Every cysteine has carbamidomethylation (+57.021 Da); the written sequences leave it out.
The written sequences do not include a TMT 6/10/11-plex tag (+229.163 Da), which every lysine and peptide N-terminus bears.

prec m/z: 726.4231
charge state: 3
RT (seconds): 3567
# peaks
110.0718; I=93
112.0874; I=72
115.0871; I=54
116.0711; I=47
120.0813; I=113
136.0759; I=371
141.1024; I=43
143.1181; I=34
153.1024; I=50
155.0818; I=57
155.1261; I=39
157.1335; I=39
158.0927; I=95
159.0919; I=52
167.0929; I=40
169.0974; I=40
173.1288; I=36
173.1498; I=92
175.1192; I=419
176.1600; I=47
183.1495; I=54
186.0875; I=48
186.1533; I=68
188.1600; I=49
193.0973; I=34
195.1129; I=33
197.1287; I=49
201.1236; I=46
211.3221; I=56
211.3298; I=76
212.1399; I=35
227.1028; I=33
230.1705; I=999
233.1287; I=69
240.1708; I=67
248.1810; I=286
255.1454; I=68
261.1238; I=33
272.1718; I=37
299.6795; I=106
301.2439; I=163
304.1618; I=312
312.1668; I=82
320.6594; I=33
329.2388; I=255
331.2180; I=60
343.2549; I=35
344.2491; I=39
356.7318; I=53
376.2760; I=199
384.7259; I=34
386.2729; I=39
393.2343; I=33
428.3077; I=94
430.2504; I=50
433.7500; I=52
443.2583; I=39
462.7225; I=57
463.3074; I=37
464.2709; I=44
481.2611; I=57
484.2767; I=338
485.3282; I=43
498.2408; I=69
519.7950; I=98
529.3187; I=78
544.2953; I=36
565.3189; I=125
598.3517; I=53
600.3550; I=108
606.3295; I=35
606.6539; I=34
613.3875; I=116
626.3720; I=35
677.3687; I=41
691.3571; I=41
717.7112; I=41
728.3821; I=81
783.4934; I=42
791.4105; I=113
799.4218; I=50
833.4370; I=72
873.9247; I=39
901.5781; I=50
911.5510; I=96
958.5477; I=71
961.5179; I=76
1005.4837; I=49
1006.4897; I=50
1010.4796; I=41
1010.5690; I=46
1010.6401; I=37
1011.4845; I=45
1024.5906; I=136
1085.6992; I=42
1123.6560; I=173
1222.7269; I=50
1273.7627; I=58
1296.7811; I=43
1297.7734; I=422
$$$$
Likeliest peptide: TTSSANLGMALAQLGKR, probability 90%
PTMs: only the fixed ones
Formula: C87[13C]8H167N25[15N]2O28S
Precursor mass error: +3.3 ppm
Share of listed intensity explained: 24%
Bonds covered: 9 of 16
Organism: Synechococcus elongatus
Precursor neutral mass: 2176.247 Da
Fragment ions: 112.09 (imm. R-17), 158.09 (y1-17), 175.12 (y1), 230.17 (intact tag), 331.22 (b1), 600.36 (y9-17(2+)), 606.33 (b4), 677.37 (b5), 791.41 (b6), 901.58 (y6), 961.52 (b8), 1085.70 (y8), 1273.76 (y10)

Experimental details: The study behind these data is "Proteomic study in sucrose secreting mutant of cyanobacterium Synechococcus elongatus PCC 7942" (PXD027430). Source organism: Synechococcus elongatus PCC 7942 = FACHB-805. Sample details: strain: PCC 7942. Enzyme used for proteolysis: trypsin. Mass spectrometer used: Q Exactive HF.